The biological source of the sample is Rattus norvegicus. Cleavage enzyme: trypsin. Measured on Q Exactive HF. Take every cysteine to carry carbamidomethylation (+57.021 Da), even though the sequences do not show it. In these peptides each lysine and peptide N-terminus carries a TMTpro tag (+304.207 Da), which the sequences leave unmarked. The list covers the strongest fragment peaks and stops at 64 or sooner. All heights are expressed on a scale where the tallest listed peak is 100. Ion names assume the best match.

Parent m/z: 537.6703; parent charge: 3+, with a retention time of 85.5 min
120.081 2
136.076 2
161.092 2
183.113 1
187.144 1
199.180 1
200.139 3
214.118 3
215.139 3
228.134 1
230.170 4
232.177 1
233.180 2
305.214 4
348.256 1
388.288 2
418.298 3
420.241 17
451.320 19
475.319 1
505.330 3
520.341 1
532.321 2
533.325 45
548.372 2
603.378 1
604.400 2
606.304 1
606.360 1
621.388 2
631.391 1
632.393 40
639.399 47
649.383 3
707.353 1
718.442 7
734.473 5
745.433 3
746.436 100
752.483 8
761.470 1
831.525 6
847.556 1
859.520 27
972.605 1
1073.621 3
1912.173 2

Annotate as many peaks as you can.
* 187.144 = internal LT-CO
* 200.139 = internal NL-CO
* 214.118 = internal VN
* 215.139 = internal LT
* 228.134 = internal NL
* 305.214 = whole tag
* 420.241 = b1
* 451.320 = y1
* 505.330 = a2
* 520.341 = y2-H2O
* 533.325 = b2
* 604.400 = a3
* 621.388 = y3-H2O
* 632.393 = b3
* 639.399 = y3
* 718.442 = a4
* 734.473 = y4-H2O
* 746.436 = b4
* 752.483 = y4
* 831.525 = a5
* 847.556 = y5-H2O
* 859.520 = b5
* 972.605 = b6

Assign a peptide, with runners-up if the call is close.
DIVNLLTSK
Estimated probability: 0.99

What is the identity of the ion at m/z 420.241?
The ion observed at m/z 420.241 is b1. It represents the first residue (D), charge 1+.

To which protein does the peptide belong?
ATP-binding cassette sub-family B member 6 (Abcb6, O70595), residues 288 to 296.